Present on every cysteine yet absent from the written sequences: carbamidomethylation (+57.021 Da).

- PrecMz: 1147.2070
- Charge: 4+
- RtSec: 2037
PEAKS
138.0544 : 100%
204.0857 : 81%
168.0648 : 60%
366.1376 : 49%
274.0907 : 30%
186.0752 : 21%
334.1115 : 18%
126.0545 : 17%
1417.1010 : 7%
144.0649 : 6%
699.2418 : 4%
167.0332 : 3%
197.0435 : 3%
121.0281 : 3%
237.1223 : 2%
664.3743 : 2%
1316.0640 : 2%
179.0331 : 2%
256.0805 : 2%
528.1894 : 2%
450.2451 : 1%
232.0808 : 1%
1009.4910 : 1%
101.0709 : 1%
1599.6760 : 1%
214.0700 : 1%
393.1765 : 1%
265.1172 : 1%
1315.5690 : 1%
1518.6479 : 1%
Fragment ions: y3 = 450.2451, y5 = 664.3743, y8 = 1009.4910, b2 = 265.1172, b3 = 393.1765, a2 = 237.1223, ox HexNAc fragment = 138.0544, ox HexNAc fragment = 144.0649, ox HexNAc-2H2O = 168.0648, ox HexNAc-H2O = 186.0752, ox HexNAc = 204.0857, ox HexHexNAc = 366.1376, ox Hex2HexNAc = 528.1894, Y0++ = 1315.5690, Y1++ = 1417.1010, Y2++ = 1518.6479, Y3++ = 1599.6760, immonium Q = 101.0709, Y0++ iso1 = 1316.0640
Hits:
* TYQASYFYCDANHTEDTIQFR with an N-glycan of about 1956 Da, composition not settled, probability 90%
Precursor neutral mass: 4584.799 Da

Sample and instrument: This one is from Equus caballus. Experimental condition: material: pregnant mare serum gonadotropin product; product: company B. The digesting enzyme was trypsin. Run on Q Exactive.